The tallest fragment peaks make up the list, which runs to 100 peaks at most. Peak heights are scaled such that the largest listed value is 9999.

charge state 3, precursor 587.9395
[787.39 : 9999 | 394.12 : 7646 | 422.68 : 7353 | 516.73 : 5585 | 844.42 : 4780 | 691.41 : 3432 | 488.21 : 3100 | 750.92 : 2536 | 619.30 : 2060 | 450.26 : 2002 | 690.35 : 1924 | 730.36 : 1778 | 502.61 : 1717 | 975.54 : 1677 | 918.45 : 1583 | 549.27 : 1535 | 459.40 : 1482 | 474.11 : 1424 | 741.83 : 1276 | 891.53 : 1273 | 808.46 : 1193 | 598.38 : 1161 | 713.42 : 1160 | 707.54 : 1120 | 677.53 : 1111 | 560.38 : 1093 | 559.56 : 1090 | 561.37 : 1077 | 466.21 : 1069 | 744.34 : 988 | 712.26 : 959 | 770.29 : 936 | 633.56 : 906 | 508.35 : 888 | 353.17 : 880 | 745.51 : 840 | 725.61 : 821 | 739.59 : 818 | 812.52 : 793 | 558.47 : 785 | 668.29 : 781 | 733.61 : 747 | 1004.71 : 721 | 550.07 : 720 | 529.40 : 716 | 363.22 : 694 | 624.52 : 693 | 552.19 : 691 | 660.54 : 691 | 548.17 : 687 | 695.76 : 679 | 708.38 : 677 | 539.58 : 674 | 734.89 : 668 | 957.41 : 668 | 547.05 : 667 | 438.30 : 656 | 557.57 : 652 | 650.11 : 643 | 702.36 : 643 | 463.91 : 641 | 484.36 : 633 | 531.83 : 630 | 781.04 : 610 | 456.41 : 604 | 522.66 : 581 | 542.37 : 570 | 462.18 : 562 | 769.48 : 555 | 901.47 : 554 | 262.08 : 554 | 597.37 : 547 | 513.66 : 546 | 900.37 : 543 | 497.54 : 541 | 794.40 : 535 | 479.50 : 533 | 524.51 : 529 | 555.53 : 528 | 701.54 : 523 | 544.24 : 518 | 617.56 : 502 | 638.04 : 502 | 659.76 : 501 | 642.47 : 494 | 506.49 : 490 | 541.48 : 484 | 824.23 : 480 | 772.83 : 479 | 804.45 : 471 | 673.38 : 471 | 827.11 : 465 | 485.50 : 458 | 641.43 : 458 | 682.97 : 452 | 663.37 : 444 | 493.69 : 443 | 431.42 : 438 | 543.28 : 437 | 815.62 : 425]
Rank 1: FNFSAYGMGPAC(cam)LQAK - secure
PTMs: carbamidomethylation on C12 | Chemical formula: C79H116N20O22S2 | Theoretical neutral mass: 1760.8014 Da | Error: -2.7 ppm | Share of listed intensity explained: 50% | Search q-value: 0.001 | Neutral mass: 1760.797 Da
Peak identities: b2 = 262.08 | y7²⁺ or b7²⁺ = 394.12 | y8²⁺ = 422.68 | y4 = 459.40 | b9²⁺ or y9²⁺ = 488.21 | y10²⁺ = 516.73 | b5-H2O = 549.27 | b5-H2O 13C = 550.07 | y11²⁺ = 598.38 | y5 = 619.30 | y13²⁺ = 677.53 | y6 = 690.35 | b6-H2O = 712.26 | b6-NH3 = 713.42 | b6 = 730.36 | y14²⁺ = 750.92 | b7-NH3 or y7-NH3 = 770.29 | y7 or b7 = 787.39 | y8 = 844.42 | b8 = 918.45 | y9 or b9 = 975.54

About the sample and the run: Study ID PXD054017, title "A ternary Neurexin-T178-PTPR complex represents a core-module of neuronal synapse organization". Species listed for the study: Mus musculus and Rattus norvegicus. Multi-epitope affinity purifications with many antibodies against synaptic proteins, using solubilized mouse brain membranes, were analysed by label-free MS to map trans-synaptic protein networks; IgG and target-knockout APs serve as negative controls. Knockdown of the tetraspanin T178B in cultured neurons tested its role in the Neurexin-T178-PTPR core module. The enzyme used for digestion was trypsin. Fragmentation technique: CID. Low-resolution MS/MS; allow 0.5 m/z on fragment masses.